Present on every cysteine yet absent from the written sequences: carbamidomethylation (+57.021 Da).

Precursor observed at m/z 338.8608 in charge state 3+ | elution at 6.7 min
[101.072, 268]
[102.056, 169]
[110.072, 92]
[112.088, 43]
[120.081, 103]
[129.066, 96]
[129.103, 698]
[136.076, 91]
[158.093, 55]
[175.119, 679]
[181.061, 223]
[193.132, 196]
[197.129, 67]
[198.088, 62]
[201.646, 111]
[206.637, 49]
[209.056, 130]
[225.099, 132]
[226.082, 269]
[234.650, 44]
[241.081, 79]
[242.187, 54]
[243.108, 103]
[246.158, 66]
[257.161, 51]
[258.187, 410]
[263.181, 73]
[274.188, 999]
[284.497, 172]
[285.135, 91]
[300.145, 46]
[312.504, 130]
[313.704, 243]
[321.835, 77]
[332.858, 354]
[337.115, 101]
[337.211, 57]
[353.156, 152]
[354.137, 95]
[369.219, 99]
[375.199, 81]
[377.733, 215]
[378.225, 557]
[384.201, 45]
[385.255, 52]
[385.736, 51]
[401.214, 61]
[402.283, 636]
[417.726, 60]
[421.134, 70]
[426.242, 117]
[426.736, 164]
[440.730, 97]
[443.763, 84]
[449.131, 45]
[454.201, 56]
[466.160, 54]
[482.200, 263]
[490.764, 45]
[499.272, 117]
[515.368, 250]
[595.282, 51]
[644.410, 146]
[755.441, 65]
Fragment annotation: 175.119 y1, 274.188 y2, 402.283 y3, 201.646 y3(2+), 515.368 y4, 258.187 y4(2+), 644.410 y5, 443.763 y7(2+), 243.108 b2, 158.093 y1-NH3, 257.161 y2-NH3, 385.255 y3-NH3, 193.132 y3-NH3(2+), 313.704 y5-H2O(2+), 755.441 y6-NH3, 377.733 y6-H2O(2+), 378.225 y6-NH3(2+), 225.099 b2-H2O, 226.082 b2-NH3, 353.156 b3-H2O, 354.137 b3-NH3, 482.200 b4-H2O, 595.282 b5-H2O, 101.072 a1, 332.858 precursor-H2O(3+), 242.187 LK internal, 102.056 immonium E, 112.088 immonium R-NH3
Hits:
* QNQELKVR 99%
Mods: none | Monoisotopic mass: 1013.5618 Da | Order taken from the database: none

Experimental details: Source species: Homo sapiens. Sample conditions: material: ejaculated spermatozoa. Proteins were cut into peptides with trypsin. The data were collected using HCD fragmentation.